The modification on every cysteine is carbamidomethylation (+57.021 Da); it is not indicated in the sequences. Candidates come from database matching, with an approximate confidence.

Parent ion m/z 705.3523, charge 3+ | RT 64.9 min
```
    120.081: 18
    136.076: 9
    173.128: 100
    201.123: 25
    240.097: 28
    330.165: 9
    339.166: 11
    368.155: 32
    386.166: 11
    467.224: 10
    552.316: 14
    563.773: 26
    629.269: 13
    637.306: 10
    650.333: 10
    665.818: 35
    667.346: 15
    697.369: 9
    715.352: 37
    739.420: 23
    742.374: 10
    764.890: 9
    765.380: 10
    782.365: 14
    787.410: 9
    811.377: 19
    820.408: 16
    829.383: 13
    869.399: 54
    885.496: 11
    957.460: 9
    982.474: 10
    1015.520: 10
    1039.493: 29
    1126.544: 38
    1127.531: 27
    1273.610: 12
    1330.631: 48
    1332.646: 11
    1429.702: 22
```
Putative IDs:
1) SIEQQVVGFSGLSDDKNYK - near certain, 99%
Mods: none
Monoisotopic mass: 2113.0328 Da
Bonds covered: 13 of 18
Source protein: BAG family molecular chaperone regulator 5 (Bag5, Q5QJC9)
Protein positions: 22-40
Precursor neutral mass: 2113.035 Da
Identified fragments: 120.08 (imm. F) | 136.08 (imm. Y) | 173.13 (a2) | 201.12 (b2) | 330.17 (b3) | 368.16 (internal EQQ-H2O) | 386.17 (internal EQQ) | 552.32 (y4) | 563.77 (y10²⁺) | 637.31 (y11²⁺) | 665.82 (y12²⁺) | 667.35 (y5) | 715.35 (y13²⁺) | 764.89 (y14²⁺) | 782.37 (y6) | 820.41 (y15-NH3²⁺) | 869.40 (y7) | 957.46 (y17²⁺) | 982.47 (y8) | 1039.49 (y9) | 1126.54 (y10) | 1273.61 (y11) | 1330.63 (y12) | 1429.70 (y13)

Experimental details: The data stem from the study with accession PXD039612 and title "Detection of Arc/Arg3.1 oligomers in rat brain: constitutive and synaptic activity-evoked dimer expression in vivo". Source species: Rattus norvegicus. Digest: trypsin. Data were collected with HCD fragmentation on Orbitrap Exploris 480.